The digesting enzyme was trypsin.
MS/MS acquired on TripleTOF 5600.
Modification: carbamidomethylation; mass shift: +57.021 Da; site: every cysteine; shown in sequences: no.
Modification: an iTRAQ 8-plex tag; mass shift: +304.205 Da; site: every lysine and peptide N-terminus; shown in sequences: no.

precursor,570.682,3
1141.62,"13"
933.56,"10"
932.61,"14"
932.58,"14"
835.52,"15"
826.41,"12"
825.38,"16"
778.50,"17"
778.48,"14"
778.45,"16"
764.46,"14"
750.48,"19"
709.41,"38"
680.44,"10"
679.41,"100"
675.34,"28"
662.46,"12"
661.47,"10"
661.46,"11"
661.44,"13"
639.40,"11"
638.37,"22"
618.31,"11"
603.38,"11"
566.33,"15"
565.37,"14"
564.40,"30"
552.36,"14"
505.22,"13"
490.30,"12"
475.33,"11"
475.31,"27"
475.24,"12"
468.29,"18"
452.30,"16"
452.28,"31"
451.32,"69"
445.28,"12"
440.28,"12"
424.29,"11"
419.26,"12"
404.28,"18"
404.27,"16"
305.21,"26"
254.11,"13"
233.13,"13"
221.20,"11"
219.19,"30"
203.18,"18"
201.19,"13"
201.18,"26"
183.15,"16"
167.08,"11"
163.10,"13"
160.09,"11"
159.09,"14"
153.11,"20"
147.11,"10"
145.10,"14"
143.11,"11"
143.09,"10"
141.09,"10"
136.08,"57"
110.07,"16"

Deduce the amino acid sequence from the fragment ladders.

The precursor appears at m/z 570.682 with charge 3+; its neutral mass is 1709.024 Da.

y ions in order from the C-terminus, measured from water plus a proton (19.018):
y1 451.32: +432.30 = K(+304.21)
y2 564.40: +113.08 = L/I
y3 661.46: +97.06 = P
y5 835.52: +174.06 = a mass that would fit S + S
y6 932.58: +97.06 = P
Difference between MH+ and the last y ion: 777.45 = a gap, not read here

b ions read from the N-terminal end; the starting point is a proton (1.007):
b1 452.28: +451.27 = F with the terminal +304.21
b2 565.37: +113.09 = L/I
b3 679.41: +114.04 = N
b4 778.48: +99.07 = V

The steps fix FLNVP[gap 174.06]PLK, where a mass stands for residues that they leave open. Read L as L or I.

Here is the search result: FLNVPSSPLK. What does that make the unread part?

174.06 = SS (calculated 174.064)
Total: 1709.034 Da calculated, 1709.024 Da from the precursor.

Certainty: 99%
Explained peaks: {"305.21": "tag ion", "424.29": "a1+", "451.32": "y1+", "452.28": "b1+", "564.40": "y2+", "565.37": "b2+", "661.46": "y3+", "679.41": "b3+", "750.48": "a4+", "778.48": "b4+", "835.52": "y5+", "932.58": "y6+"}